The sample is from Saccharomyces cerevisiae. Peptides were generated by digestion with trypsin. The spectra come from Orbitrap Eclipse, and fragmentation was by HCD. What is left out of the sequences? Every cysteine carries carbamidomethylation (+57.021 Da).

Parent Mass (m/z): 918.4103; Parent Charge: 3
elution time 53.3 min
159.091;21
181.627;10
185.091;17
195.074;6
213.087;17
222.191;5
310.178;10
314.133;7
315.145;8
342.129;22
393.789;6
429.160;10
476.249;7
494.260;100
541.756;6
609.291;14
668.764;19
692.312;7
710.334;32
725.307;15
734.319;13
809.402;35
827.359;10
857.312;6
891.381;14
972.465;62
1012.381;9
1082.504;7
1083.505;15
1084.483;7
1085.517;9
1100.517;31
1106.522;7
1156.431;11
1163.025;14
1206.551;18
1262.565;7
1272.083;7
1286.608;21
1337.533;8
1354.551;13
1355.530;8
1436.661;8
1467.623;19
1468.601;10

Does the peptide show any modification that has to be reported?
Negative.

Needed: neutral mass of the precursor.
Result 2752.209 Da; calc: (m/z − 1.00728) × 3.

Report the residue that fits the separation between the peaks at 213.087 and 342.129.
The step is 129.042; glutamate (E) has residue mass 129.043 and matches it.

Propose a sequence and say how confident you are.
DPESSEETHSGPTLWQYVTDPSYK, probability 99%

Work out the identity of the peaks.
W immonium (159.09), a2 (185.09), b2-H2O (195.07), b2 (213.09), y2 (310.18), a3 (314.13), int. WQ (315.15), b3 (342.13), b4 (429.16), y4-H2O (476.25), y4 (494.26), y9-H2O++ (541.76), y5 (609.29), b13-H2O++ (668.76), y6 (710.33), b14-H2O++ (725.31), b14++ (734.32), y7 (809.40), b15++ (827.36), b8-H2O (857.31), b16++ (891.38), y8 (972.47), b9 (1012.38), y9-H2O (1082.50), y9-NH3 (1083.51), y9 (1100.52), b11 (1156.43), y20++ (1163.03), y21++ (1206.55), y22-NH3++ (1262.57), y10 (1286.61), b13 (1354.55), b14 (1467.62)

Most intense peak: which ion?
What appears at m/z 494.260 is y4, namely the last 4 residues (PSYK), charge 1+.

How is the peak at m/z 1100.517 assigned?
m/z 1100.517 is y9: the last 9 residues (QYVTDPSYK), charge 1+.

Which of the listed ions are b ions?
b2, b3, b4, b9, b11, b13, b14, b15 and b16.